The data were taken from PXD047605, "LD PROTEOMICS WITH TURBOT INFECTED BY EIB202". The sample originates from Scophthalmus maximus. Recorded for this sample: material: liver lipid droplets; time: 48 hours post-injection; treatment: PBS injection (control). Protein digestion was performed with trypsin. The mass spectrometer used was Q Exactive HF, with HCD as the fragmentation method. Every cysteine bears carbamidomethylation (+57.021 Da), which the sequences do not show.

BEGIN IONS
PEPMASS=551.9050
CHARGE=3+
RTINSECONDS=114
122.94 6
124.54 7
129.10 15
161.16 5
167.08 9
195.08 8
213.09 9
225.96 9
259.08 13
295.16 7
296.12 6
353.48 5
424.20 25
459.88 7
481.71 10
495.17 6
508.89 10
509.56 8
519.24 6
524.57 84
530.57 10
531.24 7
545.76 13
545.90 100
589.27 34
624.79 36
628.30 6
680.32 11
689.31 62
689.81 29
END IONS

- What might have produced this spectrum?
  EM(ox)EASKDEEERER
Confidence: high
Close rivals: none found

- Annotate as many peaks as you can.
  213.09 = b2-CH4SO | 259.08 = b2-H2O | 295.16 = y4²⁺ | 424.20 = y6²⁺ | 459.88 = y11³⁺ | 481.71 = y7²⁺ | 508.89 = y12³⁺ | 530.57 = p-CH4SO³⁺ | 545.76 = y8²⁺ | 545.90 = p-H2O³⁺ | 589.27 = y9²⁺ | 624.79 = y10²⁺ | 680.32 = y11-H2O²⁺ | 689.31 = y11²⁺